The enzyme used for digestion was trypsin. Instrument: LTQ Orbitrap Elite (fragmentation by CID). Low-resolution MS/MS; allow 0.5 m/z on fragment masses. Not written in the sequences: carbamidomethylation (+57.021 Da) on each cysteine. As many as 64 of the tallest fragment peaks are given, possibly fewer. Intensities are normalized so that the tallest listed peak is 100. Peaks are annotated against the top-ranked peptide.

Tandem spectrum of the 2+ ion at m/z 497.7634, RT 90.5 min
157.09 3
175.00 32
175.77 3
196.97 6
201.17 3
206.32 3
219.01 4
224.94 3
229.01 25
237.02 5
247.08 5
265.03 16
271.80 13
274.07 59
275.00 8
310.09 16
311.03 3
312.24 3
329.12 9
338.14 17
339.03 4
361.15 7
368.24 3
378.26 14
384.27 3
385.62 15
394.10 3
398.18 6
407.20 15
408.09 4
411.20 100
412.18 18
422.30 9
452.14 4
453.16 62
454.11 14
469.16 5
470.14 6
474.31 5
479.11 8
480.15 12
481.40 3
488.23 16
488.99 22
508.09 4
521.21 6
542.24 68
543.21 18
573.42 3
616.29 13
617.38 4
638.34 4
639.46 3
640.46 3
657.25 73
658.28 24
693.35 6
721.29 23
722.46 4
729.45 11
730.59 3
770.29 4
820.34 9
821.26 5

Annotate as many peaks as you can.
* 175.00 = y(1)
* 274.07 = y(2)
* 411.20 = y(3)
* 542.24 = y(4)
* 271.80 = y(4) 2+
* 657.25 = y(5)
* 329.12 = y(5) 2+
* 770.29 = y(6)
* 385.62 = y(6) 2+
* 338.14 = b(3)
* 453.16 = b(4)
* 721.29 = b(6)
* 820.34 = b(7)
* 157.09 = y(1)-H2O
* 310.09 = a(3)
* 488.99 = parent-H2O 2+
* 412.18 = y(3) 13C
* 454.11 = b(4) 13C
* 543.21 = y(4) 13C
* 658.28 = y(5) 13C
* 722.46 = b(6) 13C
* 821.26 = b(7) 13C

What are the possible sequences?
(pyro)-QLIDMHVR
How sure: 99%
Competing matches: none